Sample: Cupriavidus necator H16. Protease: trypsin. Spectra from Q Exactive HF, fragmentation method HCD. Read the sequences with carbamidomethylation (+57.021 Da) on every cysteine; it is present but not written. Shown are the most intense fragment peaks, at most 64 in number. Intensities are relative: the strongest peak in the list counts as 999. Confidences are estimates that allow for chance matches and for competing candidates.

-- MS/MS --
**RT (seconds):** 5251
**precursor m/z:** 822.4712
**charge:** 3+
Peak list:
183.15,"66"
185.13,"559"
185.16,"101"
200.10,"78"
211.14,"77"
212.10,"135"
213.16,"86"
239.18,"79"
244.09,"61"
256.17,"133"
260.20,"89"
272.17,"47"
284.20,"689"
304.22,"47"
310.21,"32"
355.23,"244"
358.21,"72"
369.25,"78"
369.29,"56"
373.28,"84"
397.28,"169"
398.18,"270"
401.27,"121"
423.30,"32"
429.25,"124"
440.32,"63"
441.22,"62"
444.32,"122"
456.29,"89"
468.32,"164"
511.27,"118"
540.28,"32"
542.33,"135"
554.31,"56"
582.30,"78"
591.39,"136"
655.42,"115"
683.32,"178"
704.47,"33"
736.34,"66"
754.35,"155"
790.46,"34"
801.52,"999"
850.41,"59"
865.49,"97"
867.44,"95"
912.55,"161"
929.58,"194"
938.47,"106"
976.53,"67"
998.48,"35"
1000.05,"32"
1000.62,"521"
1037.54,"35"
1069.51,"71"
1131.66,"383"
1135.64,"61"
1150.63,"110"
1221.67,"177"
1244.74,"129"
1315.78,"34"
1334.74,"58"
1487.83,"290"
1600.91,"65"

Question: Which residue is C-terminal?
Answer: Lysine, i.e. K.

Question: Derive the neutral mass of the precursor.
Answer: 2464.392 Da, found by subtracting 1.00728 from the m/z and multiplying the difference by 3.

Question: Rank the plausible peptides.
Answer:
1. ALVIAPNWIGDALMAQPLFALLK (0.99)

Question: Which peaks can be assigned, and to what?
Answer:
mz,ion
183.15,int. PL-CO
185.13,b2
185.16,int. LV-CO
200.10,int. AQ
211.14,int. PL
212.10,int. PN
213.16,int. LV
244.09,int. GDA
260.20,y2
284.20,b3
358.21,int. PLF
369.29,a4
373.28,y3
397.28,b4
398.18,int. PNW
401.27,y7++
429.25,int. PLFA
440.32,a5
444.32,y4
468.32,b5
511.27,int. PNWI
542.33,int. PLFAL
591.39,y5
655.42,int. PLFALL
683.32,int. PNWIGD
704.47,y6
801.52,y7
865.49,b8
912.55,y8-NH3
929.58,y8
1000.62,y9
1131.66,y10
1150.63,b11
1221.67,b12
1244.74,y11
1315.78,y12
1334.74,b13
1487.83,y14
1600.91,y15

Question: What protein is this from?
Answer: lipopolysaccharide heptosyltransferase II (rfaF3, Q0KE63), residues 4 to 26.

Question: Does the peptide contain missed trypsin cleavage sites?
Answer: It has none.